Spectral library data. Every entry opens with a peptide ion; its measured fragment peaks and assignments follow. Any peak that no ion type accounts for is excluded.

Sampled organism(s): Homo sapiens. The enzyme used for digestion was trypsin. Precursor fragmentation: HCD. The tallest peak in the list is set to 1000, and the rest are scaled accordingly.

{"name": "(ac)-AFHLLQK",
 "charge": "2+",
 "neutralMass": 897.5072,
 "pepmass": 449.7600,
 "peakList": [[120.081, 1000, "imm(F)"], [511.266, 898, "b4"], [398.181, 895, "b3"], [129.103, 772, "y1-18"], [110.072, 527, "imm(H)"], [624.352, 464, "b5"], [319.704, 463, "y5^2"], [638.401, 454, "y5"], [147.113, 418, "y1"], [501.341, 371, "y4"], [130.087, 295, "y1-17"], [285.135, 290, "int FH"], [258.145, 285, "y2-17"], [393.238, 275, "y6^2"], [388.256, 262, "y3"], [370.188, 204, "a3"], [251.150, 191, "int HL"], [275.172, 139, "y2"], [752.417, 134, "b6"], [257.162, 127, "y2-18"], [492.291, 101, "int HLLQ"], [364.235, 97, "int HLL"], [257.140, 82, "int FH-28"], [223.156, 72, "int HL-28"], [621.378, 69, "y5-17"], [114.056, 62, "b1"], [483.273, 59, "a4"], [242.150, 55, "int LQ"], [384.728, 55, "y6-17^2"], [311.189, 52, "y5-17^2"]]}
Certainty: 0.99

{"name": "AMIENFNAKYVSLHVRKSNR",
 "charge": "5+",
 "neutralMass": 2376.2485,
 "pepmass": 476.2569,
 "peakList": [[175.090, 1000, "a2"], [203.085, 537, "b2"], [548.820, 272, "y9^2"], [645.023, 223, "y16^3"], [688.036, 216, "y17^3"], [679.887, 190, "y11^2"], [120.081, 131, "imm(F)"], [136.076, 120, "imm(Y)"], [598.354, 118, "y10^2"], [175.117, 78, "y1"], [448.762, 72, "y7^2"], [676.329, 59, "b12-17^2"], [607.009, 48, "y15^3"], [744.442, 43, "y12^2 isotope"], [316.170, 40, "b3"], [505.810, 40, "y8^2 isotope"], [505.307, 40, "y8^2"], [357.178, 38, "int IEN"], [836.477, 35, "y14^2"], [110.072, 35, "imm(H)"], [557.987, 31, "y14^3"], [743.937, 31, "y12^2"], [447.202, 29, "int NFNA"]]}
Certainty: 0.99

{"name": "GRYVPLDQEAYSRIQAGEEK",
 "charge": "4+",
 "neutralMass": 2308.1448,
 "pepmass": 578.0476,
 "peakList": [[626.322, 1000, "y11^2"], [476.263, 978, "b4"], [287.162, 774, "b5^2"], [136.076, 675, "imm(Y)"], [590.804, 610, "y10^2"], [690.843, 580, "y12^2"], [129.103, 540, "y1-18"], [147.113, 492, "y1"], [801.427, 422, "b7"], [746.361, 383, "y13-17^2"], [686.401, 368, "b6"], [130.087, 331, "y1-17"], [448.268, 321, "a4"], [509.271, 319, "y9^2"], [258.146, 309, "y2-18"], [326.172, 291, "int PLD"], [276.156, 275, "y2"], [102.056, 212, "imm(E)"], [183.150, 209, "int PL-28"], [812.386, 205, "y14^2"], [658.407, 195, "a6"], [244.094, 164, "int DQ"], [533.256, 150, "y5"], [211.145, 146, "int PL"], [377.195, 142, "b3"], [101.072, 142, "imm(Q)"], [754.871, 139, "y13^2"], [401.218, 104, "b7^2"], [682.340, 102, "y12-18^2 isotope"], [169.134, 100, "int VP-28"], [681.835, 99, "y12-18^2"], [197.129, 98, "int VP"], [462.220, 98, "y4"], [929.482, 96, "b8"], [258.111, 95, "int QE"], [454.234, 80, "int PLDQ"], [129.066, 77, "int AG"]]}
Certainty: 0.99